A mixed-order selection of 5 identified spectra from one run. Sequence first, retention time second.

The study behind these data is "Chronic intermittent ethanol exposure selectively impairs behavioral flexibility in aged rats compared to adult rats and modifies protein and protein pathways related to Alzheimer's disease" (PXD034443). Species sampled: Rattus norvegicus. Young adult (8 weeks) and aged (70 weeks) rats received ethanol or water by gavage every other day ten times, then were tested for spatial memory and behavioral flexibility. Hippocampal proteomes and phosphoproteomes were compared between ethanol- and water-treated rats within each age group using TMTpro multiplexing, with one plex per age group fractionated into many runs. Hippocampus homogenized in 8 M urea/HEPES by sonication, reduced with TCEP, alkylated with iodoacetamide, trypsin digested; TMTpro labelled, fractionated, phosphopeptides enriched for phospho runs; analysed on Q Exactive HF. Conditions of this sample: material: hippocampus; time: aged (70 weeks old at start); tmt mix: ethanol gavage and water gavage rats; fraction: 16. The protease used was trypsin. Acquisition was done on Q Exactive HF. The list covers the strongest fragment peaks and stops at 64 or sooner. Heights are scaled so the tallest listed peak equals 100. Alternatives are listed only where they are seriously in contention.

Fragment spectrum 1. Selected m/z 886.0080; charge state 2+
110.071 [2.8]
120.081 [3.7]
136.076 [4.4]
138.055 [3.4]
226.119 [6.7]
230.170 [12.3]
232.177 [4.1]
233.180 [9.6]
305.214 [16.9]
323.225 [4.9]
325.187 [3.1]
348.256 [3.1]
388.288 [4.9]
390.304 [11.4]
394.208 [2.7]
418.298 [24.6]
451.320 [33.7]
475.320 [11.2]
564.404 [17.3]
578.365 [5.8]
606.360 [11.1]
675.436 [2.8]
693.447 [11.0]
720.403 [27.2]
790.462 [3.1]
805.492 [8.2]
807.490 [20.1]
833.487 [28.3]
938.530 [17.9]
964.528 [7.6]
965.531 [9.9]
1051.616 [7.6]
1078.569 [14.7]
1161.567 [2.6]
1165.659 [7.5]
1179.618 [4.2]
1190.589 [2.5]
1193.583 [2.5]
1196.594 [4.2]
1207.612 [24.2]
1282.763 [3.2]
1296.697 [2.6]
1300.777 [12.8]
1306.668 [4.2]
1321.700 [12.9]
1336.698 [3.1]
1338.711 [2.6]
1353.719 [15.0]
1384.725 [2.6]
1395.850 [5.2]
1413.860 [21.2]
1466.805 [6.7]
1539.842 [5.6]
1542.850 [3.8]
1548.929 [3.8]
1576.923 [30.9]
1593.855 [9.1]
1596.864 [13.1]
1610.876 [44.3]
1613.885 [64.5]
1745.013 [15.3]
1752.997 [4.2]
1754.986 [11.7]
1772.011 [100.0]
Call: [+304.2071]-LGMNLMNELK[+304.2071] (confidence 0.99)
Explained peaks: intact tag 305.214, a1 390.304, b1 418.298, y1 451.320, b2 475.320, y2 564.404, a3 578.365, b3 606.360, y3-18 675.436, y3 693.447, b4 720.403, y4-17 790.462, a5 805.492, y4 807.490, b5 833.487, y5 938.530, b6 964.528, y6 1051.616, b7 1078.569, y7 1165.659, a8 1179.618, b8-17 1190.589, b8 1207.612, y8 1296.697, y9-17 1336.698, y9 1353.719
Retention time: 86.2 min

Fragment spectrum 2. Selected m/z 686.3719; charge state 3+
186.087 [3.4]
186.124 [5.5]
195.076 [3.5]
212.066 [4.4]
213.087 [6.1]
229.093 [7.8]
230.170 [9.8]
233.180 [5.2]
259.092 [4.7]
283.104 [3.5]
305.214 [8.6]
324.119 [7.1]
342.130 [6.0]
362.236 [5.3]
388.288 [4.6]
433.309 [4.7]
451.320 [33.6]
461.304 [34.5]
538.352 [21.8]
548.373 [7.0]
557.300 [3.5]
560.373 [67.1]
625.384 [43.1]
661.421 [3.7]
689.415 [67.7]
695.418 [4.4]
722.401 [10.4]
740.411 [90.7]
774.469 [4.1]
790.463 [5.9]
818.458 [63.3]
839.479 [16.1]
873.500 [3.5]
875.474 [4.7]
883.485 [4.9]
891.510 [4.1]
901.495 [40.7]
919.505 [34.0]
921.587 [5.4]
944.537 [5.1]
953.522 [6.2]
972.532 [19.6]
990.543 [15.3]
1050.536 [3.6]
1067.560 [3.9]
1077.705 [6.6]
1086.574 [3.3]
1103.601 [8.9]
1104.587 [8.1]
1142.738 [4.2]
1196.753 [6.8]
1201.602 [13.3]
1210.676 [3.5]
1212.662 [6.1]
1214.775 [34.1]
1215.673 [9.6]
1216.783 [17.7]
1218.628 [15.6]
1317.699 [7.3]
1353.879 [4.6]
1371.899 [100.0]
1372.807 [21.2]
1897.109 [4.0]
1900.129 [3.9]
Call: [+304.2071]-GVVEETANNVDSSK[+304.2071] (confidence 0.99)
Explained peaks: internal-AN 186.087, internal-NN 229.093, internal-EE 259.092, intact tag 305.214, b1 362.236, a2 433.309, y1 451.320, b2 461.304, y2 538.352, b3 560.373, y3 625.384, a4 661.421, b4 689.415, y4-18 722.401, y4 740.411, a5 790.463, b5 818.458, y5 839.479, a6 891.510, b6-18 901.495, b6 919.505, y6 953.522, b7-18 972.532, b7 990.543, y7-17 1050.536, y7 1067.560, b8-18 1086.574, b8 1104.587, b9-17 1201.602, b9 1218.628, b10 1317.699
Retention time: 47.2 min

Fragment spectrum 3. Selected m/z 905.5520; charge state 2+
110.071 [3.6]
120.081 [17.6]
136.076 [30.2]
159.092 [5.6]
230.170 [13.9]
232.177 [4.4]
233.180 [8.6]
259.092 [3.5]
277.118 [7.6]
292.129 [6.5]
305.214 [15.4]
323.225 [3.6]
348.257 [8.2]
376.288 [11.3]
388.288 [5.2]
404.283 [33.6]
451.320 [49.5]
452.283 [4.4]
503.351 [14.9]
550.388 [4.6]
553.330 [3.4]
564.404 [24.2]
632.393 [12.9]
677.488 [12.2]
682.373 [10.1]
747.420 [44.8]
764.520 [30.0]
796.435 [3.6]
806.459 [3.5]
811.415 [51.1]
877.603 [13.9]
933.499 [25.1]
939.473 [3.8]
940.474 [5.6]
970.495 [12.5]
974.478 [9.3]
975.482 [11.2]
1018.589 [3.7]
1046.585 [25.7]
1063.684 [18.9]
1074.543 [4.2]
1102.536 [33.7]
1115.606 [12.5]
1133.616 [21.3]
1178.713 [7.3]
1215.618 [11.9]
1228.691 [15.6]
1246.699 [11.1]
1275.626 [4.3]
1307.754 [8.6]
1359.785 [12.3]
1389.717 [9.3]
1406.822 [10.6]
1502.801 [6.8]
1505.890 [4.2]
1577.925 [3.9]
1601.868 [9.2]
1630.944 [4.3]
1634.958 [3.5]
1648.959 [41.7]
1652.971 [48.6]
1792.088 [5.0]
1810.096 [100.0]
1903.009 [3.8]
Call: [+304.2071]-VVEDWLSLLK[+304.2071] (confidence 0.99)
Explained peaks: immonium W 159.092, intact tag 305.214, a1 376.288, b1 404.283, y1 451.320, b2 503.351, y2 564.404, b3 632.393, y3 677.488, b4 747.420, y4 764.520, y5 877.603, b5 933.499, a6 1018.589, b6 1046.585, y6 1063.684, b7-18 1115.606, b7 1133.616, y7 1178.713, b8-18 1228.691, b8 1246.699, y8 1307.754, b9 1359.785, y9 1406.822, p 1810.096
Retention time: 103.6 min

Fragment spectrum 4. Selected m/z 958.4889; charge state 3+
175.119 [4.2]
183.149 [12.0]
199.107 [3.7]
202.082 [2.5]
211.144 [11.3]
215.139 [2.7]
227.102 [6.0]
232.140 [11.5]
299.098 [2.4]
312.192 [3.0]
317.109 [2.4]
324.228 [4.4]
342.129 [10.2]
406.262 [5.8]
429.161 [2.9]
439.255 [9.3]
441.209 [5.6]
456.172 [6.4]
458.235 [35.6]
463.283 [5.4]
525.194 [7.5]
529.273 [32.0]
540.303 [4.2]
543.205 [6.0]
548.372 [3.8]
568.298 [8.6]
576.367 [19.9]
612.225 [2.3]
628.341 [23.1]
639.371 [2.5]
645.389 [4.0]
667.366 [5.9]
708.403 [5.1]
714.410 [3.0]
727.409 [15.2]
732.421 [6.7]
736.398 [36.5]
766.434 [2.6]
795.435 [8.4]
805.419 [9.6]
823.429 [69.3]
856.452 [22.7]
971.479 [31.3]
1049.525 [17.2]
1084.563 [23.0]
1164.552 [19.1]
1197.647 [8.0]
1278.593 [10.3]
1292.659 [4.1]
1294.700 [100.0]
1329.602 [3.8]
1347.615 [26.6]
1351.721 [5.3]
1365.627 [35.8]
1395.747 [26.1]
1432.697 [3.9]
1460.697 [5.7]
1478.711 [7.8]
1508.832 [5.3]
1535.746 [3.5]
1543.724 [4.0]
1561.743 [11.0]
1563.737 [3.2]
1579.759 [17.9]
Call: [+304.2071]-TGLC[+57.0215]SPEDNSLTPLLDEVVAPEGR (confidence 0.99)
Explained peaks: y1 175.119, internal-PL-28 183.149, internal-TP 199.107, internal-NS 202.082, internal-PL 211.144, internal-LT 215.139, internal-PE 227.102, y2 232.140, internal-DNS-18 299.098, internal-LTP 312.192, internal-DNS 317.109, internal-PLL 324.228, internal-PED 342.129, b1 406.262, internal-SPED 429.161, internal-PLLD 439.255, y4-17 441.209, internal-PEDN 456.172, y4 458.235, b2 463.283, y5 529.273, internal-PEDNS 543.205, a3 548.372, internal-PLLDE 568.298, b3 576.367, y6 628.341, internal-PLLDEV 667.366, a4 708.403, y7 727.409, b4 736.398, a5 795.435, b5-18 805.419, b5 823.429, y8 856.452, y9 971.479, b7 1049.525, y10 1084.563, b8 1164.552, y11 1197.647, b9 1278.593, y12 1294.700, b10-18 1347.615, b10 1365.627, y13 1395.747, b11-18 1460.697, b11 1478.711, y14 1508.832, b12-18 1561.743, b12 1579.759
Retention time: 95.8 min

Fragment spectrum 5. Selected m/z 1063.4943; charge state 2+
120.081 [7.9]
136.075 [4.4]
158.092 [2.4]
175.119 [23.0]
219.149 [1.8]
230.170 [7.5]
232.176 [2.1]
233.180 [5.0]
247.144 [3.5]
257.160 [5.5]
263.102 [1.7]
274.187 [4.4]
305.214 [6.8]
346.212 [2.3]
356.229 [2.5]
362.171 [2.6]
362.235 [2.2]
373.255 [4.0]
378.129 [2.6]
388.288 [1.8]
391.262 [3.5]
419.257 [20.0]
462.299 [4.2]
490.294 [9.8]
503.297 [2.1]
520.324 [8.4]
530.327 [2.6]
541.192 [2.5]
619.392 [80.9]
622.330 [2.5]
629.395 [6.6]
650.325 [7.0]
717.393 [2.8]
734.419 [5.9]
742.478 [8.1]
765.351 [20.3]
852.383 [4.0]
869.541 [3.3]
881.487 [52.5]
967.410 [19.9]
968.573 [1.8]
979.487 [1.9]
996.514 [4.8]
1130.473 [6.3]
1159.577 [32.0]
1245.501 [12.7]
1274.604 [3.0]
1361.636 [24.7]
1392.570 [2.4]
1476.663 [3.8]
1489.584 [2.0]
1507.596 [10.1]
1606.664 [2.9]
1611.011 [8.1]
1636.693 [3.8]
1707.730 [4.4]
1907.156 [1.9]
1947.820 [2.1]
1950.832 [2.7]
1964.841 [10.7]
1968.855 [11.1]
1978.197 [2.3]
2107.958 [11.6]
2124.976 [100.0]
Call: [+304.2071]-NAC[+57.0215]DSDYDFDVFVVR (confidence 0.99)
Explained peaks: immonium F 120.081, immonium Y 136.075, y1-17 158.092, y1 175.119, internal-VF-28 219.149, internal-VF 247.144, y2-17 257.160, internal-DF 263.102, y2 274.187, intact tag 305.214, internal-VFV 346.212, y3-17 356.229, internal-FDV 362.171, y3 373.255, internal-DFD 378.129, a1 391.262, b1 419.257, a2 462.299, b2 490.294, y4-17 503.297, y4 520.324, internal-DYDF 541.192, y5 619.392, a3 622.330, b3 650.325, y6-17 717.393, y6 734.419, b4 765.351, b5 852.383, y7 881.487, b6 967.410, y8-17 979.487, y8 996.514, b7 1130.473, y9 1159.577, b8 1245.501, y10 1274.604, y11 1361.636, b9 1392.570, y12 1476.663, b10-18 1489.584, b10 1507.596, b11 1606.664, y13 1636.693, y14 1707.730
Retention time: 84.4 min